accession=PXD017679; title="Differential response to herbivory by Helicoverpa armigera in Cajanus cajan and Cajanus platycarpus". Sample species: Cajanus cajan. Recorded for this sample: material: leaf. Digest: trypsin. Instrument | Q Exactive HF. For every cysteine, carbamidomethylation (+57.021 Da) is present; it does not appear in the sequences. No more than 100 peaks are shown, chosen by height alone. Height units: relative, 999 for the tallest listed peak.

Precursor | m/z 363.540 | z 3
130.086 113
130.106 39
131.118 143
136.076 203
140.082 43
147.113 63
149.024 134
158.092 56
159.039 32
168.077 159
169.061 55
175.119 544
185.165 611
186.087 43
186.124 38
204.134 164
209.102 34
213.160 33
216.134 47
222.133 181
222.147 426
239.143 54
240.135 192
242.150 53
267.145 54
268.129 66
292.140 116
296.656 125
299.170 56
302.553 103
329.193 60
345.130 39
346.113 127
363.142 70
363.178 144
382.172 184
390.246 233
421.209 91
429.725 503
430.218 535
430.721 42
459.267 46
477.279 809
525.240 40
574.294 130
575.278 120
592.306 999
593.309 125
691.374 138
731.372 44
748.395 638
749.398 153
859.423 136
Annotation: 175.119 y1 +R, 390.246 y3 +SK, 477.279 y4 +S, 239.143 y4^2+, 592.306 y5 +D, 296.656 y5^2+, 691.374 y6 +V, 748.395 y7 +G, 213.160 b2 +VL, 158.092 y1-NH3, 459.267 y4-H2O, 574.294 y5-H2O, 575.278 y5-NH3, 731.372 y7-NH3, 859.423 y8-NH3, 429.725 y8-H2O^2+, 430.218 y8-NH3^2+, 185.165 a2, 186.087 int QG, 216.134 int SK, 242.150 int LQ, 299.170 int LQG, 430.721 y8-NH3^2+ 13C, 593.309 y5 13C, 749.398 y7 13C
Peptide candidates:
1) VLQGVDSSKR (99%)
Calculated mass: 1087.5986 Da; Explained intensity: 67%; Backbone bonds with an ion: 7 of 9; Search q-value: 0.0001; Stretches of unproven order: V1-L2, S8-K9